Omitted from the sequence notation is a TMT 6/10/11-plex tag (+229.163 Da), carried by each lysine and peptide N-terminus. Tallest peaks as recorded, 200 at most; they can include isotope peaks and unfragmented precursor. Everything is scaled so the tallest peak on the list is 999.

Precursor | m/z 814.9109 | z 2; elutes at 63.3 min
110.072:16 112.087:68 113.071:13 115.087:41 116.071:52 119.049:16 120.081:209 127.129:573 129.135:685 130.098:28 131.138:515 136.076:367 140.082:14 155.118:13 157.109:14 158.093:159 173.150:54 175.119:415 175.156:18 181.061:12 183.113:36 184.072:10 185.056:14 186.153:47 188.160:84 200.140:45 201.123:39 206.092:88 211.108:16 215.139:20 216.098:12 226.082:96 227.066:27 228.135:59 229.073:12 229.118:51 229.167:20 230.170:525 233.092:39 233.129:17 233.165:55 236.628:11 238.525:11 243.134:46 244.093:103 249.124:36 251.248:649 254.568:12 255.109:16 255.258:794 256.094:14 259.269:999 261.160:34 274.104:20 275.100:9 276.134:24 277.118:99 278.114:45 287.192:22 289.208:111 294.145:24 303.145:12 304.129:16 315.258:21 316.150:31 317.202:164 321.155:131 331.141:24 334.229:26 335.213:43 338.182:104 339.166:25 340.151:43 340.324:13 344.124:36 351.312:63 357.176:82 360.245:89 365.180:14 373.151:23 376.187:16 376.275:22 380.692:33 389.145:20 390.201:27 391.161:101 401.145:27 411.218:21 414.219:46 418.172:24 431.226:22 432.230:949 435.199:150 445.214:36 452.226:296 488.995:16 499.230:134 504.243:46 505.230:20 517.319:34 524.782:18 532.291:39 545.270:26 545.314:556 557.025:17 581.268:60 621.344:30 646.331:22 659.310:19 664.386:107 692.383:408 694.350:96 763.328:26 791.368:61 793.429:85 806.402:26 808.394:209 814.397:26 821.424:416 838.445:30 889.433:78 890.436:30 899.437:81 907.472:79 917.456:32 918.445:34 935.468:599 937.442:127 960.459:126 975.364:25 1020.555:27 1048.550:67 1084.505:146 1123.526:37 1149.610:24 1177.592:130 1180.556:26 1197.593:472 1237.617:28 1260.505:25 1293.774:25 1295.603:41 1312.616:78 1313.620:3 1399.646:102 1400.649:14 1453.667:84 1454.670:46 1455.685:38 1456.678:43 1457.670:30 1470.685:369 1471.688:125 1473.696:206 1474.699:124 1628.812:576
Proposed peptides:
1) SDLFENLQ[+0.9840]NYR, probability 99%
Monoisotopic mass: 1627.8045 Da
Precursor error: +1.7 ppm
Bond coverage: 10 of 10
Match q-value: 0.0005
Residues the ladder does not order: none
Matched peaks:
112.087	imm(R-NH3)
120.081	imm(F)
127.129	reporter
129.135	reporter
131.138	reporter
136.076	imm(Y)
157.109	y1-H2O
158.093	y1-NH3
175.119	y1
200.140	internal NL-CO
201.123	internal DL-CO
215.139	internal LQ[+0.9840]-CO
216.098	internal EN-CO
226.082	internal EN-H2O
228.135	internal NL
229.118	internal DL
230.170	whole tag
233.165	internal LF-CO
243.134	internal LQ[+0.9840]
244.093	internal EN
249.124	internal FE-CO
261.160	internal LF
277.118	internal FE
278.114	internal NY
289.208	a1
317.202	b1
321.155	y2-NH3
338.182	y2
339.166	y5-NH3++
357.176	internal ENL
373.151	internal FEN-H2O
376.187	internal DLF
390.201	internal LFE
391.161	internal FEN
414.219	b2-H2O
432.230	b2
435.199	y3-NH3
452.226	y3
504.243	internal LFEN
505.230	internal DLFE
517.319	a3
545.314	b3
581.268	y4
664.386	a4
692.383	b4
694.350	y5
791.368	y6-NH3
793.429	a5
806.402	p-NH3++
808.394	y6
821.424	b5
907.472	a6
917.456	b6-H2O
918.445	b6-NH3
935.468	b6
937.442	y7
1020.555	a7
1048.550	b7
1084.505	y8
1177.592	b8
1180.556	y9-NH3
1197.593	y9
1312.616	y10
1313.620	y10 iso1
1628.812	p

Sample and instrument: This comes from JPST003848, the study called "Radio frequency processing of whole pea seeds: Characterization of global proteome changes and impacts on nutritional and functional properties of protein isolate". Derived from Lathyrus oleraceus subsp. oleraceus. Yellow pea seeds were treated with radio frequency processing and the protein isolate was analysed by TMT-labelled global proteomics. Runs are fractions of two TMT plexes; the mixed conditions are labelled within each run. Recorded for this sample: material: seed protein isolate. The proteins were cleaved with trypsin. Source instrument: Q Exactive.